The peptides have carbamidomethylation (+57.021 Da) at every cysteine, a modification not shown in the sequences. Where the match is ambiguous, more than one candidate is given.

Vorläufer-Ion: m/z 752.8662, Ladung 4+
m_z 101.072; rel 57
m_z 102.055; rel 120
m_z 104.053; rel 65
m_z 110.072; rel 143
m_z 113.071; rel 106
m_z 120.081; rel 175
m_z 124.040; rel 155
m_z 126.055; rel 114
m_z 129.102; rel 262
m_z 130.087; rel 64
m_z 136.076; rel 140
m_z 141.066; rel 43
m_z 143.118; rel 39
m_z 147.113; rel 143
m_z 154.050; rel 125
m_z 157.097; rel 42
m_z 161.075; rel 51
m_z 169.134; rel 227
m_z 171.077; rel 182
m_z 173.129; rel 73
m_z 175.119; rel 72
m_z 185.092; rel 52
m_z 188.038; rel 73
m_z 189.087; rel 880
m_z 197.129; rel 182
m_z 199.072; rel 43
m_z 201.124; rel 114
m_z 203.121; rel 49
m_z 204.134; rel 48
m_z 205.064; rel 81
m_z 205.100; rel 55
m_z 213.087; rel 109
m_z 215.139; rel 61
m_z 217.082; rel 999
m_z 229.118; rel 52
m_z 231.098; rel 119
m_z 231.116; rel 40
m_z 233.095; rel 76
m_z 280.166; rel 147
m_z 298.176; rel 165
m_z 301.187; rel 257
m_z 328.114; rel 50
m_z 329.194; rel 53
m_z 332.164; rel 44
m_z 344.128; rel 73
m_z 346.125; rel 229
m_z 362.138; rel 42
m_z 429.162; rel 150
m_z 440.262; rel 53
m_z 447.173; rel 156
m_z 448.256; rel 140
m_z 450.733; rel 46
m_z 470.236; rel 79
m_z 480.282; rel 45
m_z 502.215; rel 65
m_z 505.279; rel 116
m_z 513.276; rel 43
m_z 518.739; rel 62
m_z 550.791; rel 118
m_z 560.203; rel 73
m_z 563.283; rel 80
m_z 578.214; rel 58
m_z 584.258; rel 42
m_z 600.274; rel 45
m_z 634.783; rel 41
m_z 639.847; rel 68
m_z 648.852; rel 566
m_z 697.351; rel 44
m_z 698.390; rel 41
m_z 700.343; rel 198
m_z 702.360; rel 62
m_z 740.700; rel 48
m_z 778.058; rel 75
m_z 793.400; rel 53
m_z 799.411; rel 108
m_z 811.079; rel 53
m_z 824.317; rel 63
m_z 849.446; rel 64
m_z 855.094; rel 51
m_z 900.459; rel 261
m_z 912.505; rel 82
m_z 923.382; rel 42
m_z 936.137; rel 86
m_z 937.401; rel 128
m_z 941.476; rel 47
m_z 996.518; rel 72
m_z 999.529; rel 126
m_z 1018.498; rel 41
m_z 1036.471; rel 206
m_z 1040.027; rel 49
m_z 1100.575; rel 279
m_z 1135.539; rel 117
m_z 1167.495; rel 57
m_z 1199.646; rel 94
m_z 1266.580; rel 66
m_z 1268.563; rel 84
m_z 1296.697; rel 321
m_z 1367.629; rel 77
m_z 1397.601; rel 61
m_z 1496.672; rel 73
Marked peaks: 147.113 y_1+ +K | 204.134 y_2+ +G | 301.187 y_3+ +P | 448.256 y_4+ +F | 563.283 y_5+ +D | 700.343 y_6+ +H | 799.411 y_7+ +V | 900.459 y_8+ +T | 450.733 y_8++ | 999.529 y_9+ +V | 1100.575 y_10+ +T | 550.791 y_10++ | 1199.646 y_11+ +V | 1296.697 y_12+ +P | 648.852 y_12++ | 698.390 y_13++ +V | 941.476 y_18++ | 697.351 y_20+++ +AH | 778.058 y_22+++ +LE | 811.079 y_23+++ +V | 217.082 b_2+ +SE | 346.125 b_3+ +E | 447.173 b_4+ +T | 578.214 b_5+ +M | 129.102 y_1-H2O+ | 130.087 y_1-NH3+ | 639.847 y_12-H2O++ | 199.072 b_2-H2O+ | 328.114 b_3-H2O+ | 429.162 b_4-H2O+ | 560.203 b_5-H2O+ | 189.087 a_2+ | 169.134 internal VP-CO | 173.129 internal VT-CO | 197.129 internal VP | 201.124 internal VT | 203.121 internal MV-CO | 205.100 internal TM-CO | 213.087 internal ET-H2O | 231.098 internal ET | 231.116 internal MV | 233.095 internal TM | 280.166 internal PVT-H2O | 298.176 internal PVT | 332.164 internal TMV | 344.128 internal ETM-H2O | 362.138 internal ETM | 101.072 immonium Q | 102.055 immonium E | 104.053 immonium M | 110.072 immonium H | 120.081 immonium F
Suggested sequence: SEETMVLEAHDAQGDVPVTVTVHDFPGK (prob. 99%)
Modified residues: none | Formula: C130H202N34O46S | Error: +4.1 ppm | Explained intensity: 69% | Cleavages seen: 20 of 27 | Protein's organism: Homo sapiens | Order not fixed by the main ion series: S1-E2, L7-E8, A9-H10, D11-D15

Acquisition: The sample was taken from Homo sapiens. Recorded for this sample: material: blood plasma. Tandem mass spectra were obtained by HCD.